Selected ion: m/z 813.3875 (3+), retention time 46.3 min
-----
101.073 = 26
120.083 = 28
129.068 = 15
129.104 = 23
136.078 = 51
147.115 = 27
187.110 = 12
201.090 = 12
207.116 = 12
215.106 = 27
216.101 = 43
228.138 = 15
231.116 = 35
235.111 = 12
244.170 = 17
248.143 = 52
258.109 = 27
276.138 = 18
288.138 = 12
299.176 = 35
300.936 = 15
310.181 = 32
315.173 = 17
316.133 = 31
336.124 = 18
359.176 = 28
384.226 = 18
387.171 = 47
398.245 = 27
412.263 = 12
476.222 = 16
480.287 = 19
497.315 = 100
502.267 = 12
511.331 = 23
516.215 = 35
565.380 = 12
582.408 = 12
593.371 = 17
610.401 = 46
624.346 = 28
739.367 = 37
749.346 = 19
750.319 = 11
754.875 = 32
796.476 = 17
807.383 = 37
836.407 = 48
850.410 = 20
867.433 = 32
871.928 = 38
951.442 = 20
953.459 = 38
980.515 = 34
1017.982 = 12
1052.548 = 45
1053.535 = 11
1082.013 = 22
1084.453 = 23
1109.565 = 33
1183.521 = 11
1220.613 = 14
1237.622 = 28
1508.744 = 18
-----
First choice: QFGAEYAYGDVQEIQDGKEYK (prob. 99%)
Elemental formula: C109H156N26O38
Calculated monoisotopic mass: 2437.1074 Da
Taxon: Carnobacterium divergens
Measured neutral mass: 2437.141 Da
Residues whose order the peaks leave open: Q1-F2, G3-A4, G9-V11, G17-E19
Explained peaks:
mz,ion
147.115,y1
310.181,y2
624.346,y5
739.367,y6
867.433,y7
980.515,y8
1109.565,y9
1237.622,y10
1508.744,y13
754.875,y13 2+
836.407,y14 2+
871.928,y15 2+
953.459,y16 2+
1017.982,y17 2+
1082.013,y19 2+
276.138,b2
129.104,y1-H2O
850.410,y7-NH3
316.133,b3-NH3
387.171,b4-NH3
516.215,b5-NH3
750.319,b7-NH3
1084.453,b10-H2O
1183.521,b11-H2O
101.073,a1
248.143,a2
807.383,parent-H2O 3+
129.068,int GA
187.110,int DV-CO
201.090,int AE
207.116,int YA-CO
215.106,int DV
228.138,int VQ
235.111,int YA
258.109,int QE
315.173,int GKE
336.124,int YGD
120.083,imm F
136.078,imm Y

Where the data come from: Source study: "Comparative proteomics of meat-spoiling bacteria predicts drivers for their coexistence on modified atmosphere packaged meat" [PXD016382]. The sample: material: bacterial cells; medium: meat simulation medium; time: exponential growth phase. Cleaved with trypsin. Mass spectrometer Q Exactive HF-X, fragmentation HCD.